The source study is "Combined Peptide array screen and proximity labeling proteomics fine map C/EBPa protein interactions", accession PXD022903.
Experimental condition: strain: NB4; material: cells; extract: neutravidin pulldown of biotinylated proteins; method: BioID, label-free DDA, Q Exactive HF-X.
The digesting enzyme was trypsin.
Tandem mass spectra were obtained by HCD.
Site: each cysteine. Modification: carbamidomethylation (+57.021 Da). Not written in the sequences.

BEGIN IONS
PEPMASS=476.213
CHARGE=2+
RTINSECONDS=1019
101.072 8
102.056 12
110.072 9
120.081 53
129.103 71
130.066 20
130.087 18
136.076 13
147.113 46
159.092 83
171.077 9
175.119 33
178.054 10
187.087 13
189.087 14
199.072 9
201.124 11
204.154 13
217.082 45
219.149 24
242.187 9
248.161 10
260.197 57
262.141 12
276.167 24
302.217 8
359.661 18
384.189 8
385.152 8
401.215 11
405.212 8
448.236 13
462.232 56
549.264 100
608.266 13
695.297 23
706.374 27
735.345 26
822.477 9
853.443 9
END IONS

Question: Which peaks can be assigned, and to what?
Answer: 175.119 is y1 +R | 276.167 is y2 +T | 405.212 is y3 +E | 462.232 is y4 +G | 549.264 is y5 +S | 735.345 is y6 +W | 217.082 is b2 +ES | 359.661 is y6-NH3^2 | 199.072 is b2-H2O | 385.152 is b3-H2O | 102.056 is a1 | 189.087 is a2 | 159.092 is immonium W

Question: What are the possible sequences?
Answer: ESWSGETR, 99%